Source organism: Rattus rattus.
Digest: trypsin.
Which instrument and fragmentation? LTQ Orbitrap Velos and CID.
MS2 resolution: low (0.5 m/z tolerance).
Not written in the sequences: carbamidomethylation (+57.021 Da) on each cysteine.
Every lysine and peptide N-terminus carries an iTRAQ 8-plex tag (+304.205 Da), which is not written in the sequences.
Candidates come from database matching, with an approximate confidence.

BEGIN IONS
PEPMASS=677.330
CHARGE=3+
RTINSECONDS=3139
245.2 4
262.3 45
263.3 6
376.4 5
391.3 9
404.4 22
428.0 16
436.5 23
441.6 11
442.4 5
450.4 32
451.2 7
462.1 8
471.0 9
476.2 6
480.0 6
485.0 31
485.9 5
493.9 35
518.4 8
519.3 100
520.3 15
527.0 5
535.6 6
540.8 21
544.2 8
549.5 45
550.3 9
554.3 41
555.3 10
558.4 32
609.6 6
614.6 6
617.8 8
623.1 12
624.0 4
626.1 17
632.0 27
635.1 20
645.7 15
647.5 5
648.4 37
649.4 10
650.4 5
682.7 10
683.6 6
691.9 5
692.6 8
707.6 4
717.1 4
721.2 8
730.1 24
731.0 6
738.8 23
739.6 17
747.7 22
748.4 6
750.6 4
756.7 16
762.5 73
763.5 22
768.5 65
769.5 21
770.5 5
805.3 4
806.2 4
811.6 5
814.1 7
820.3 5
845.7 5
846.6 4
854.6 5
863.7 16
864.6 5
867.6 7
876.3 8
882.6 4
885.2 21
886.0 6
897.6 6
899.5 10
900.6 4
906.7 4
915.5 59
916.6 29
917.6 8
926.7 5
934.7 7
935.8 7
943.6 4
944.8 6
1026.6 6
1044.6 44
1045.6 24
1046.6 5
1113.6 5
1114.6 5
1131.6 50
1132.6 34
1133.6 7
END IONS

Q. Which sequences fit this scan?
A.
  VDENHSEFTLYESR: very high

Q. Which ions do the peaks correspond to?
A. y2-NH3+ at 245.2, y2+ at 262.3, a1+ at 376.4, y3+ at 391.3, b1+ at 404.4, b5++ at 450.4, b6++ at 493.9, b2+ at 519.3, b2+ M+1 at 520.3, b7-H2O++ at 549.5, y4+ at 554.3, y4+ M+1 at 555.3, b7++ at 558.4, b8-H2O++ at 623.1, b8++ at 632.0, y10++ at 635.1, b3+ at 648.4, b9++ at 682.7, y11++ at 691.9, b10-H2O++ at 730.1, b10++ at 738.8, y12++ at 756.7, b4+ at 762.5, b4+ M+1 at 763.5, y6+ at 768.5, y6+ M+1 at 769.5, y13++ at 814.1, b12++ at 885.2, b5+ at 899.5, b5+ M+1 at 900.6, y7+ at 915.5, y7+ M+1 at 916.6, y8-H2O+ at 1026.6, y8+ at 1044.6, y8+ M+1 at 1045.6, y9-H2O+ at 1113.6, y9+ at 1131.6, y9+ M+1 at 1132.6

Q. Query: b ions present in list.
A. b1, b2, b3, b4, b5, b6, b7, b8, b9, b10 and b12.